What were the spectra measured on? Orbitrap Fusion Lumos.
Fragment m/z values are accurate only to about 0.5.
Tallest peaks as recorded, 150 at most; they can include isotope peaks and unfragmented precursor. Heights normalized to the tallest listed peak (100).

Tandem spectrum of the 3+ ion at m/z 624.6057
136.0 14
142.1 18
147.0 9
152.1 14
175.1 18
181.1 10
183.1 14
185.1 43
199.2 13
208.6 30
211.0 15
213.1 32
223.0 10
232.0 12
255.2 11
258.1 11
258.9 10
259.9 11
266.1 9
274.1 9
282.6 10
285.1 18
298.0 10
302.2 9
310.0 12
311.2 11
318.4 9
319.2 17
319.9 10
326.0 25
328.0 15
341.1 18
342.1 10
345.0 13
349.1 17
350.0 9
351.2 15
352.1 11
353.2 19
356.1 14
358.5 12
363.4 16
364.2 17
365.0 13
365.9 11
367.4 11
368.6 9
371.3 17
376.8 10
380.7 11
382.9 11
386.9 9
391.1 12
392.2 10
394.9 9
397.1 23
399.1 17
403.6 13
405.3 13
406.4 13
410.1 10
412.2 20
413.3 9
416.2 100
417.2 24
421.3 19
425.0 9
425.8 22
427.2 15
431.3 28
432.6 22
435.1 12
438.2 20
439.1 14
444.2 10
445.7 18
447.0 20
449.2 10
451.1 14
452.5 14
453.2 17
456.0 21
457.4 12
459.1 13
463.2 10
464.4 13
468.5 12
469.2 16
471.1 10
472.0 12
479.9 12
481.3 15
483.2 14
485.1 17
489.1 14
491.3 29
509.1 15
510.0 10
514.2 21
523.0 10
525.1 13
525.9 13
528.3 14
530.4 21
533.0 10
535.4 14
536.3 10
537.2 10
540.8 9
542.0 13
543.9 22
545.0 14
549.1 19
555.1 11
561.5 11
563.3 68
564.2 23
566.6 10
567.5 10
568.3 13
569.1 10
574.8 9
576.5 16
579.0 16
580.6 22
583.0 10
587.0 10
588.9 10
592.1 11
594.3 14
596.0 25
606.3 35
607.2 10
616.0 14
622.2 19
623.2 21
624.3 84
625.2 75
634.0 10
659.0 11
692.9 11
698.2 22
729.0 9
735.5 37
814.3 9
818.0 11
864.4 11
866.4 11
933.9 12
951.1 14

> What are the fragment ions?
{"175.1": "y1 +R", "232.0": "y2 +G", "319.2": "y3 +S", "416.2": "y4 +P", "208.6": "y4++", "563.3": "y5 +F", "735.5": "y7 +GD", "864.4": "y8 +E", "213.1": "b2 +VL", "606.3": "b12-H3PO4++", "185.1": "a2", "417.2": "y4 isotope", "564.2": "y5 isotope"}

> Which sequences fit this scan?
VLLAADS(ph)EEEGDFPSGR, 99%

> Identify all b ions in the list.
b2.

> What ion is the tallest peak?
For m/z 416.2, the assignment is y4: the last 4 residues (PSGR), charge 1+.

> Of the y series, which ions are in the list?
y1, y2, y3, y4, y5, y7 and y8.